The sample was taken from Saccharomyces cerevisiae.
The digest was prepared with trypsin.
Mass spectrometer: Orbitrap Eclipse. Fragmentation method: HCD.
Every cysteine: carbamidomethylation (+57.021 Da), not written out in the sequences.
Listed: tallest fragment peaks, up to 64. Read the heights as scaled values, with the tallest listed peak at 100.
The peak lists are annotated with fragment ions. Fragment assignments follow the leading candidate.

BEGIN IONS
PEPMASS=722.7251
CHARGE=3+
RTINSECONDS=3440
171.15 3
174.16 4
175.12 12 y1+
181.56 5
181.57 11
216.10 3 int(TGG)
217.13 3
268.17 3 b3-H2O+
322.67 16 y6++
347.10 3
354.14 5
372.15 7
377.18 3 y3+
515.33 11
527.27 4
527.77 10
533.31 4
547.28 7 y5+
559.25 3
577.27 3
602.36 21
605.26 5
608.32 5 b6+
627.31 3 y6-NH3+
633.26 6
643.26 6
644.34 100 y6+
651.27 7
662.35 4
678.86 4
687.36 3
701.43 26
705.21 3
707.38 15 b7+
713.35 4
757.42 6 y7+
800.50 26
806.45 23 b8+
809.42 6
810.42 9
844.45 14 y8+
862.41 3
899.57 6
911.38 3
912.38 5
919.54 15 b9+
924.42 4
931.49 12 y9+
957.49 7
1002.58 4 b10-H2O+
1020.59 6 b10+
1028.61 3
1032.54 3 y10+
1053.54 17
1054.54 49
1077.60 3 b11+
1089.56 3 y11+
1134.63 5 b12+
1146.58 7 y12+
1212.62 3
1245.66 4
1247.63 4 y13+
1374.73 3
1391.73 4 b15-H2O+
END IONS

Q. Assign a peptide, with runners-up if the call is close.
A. ATLAHNVVLTGGTSSIPGLSDR
P(correct): 99%

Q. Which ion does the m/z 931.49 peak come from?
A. The signal at m/z 931.49 corresponds to y9+, namely the last 9 residues (SSIPGLSDR), charge 1+.

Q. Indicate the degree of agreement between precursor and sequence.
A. The m/z calculates to 722.7220, so the error is +4.3 ppm.

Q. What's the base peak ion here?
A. The peak at m/z 644.34 is y6+: the last 6 residues (PGLSDR), charge 1+.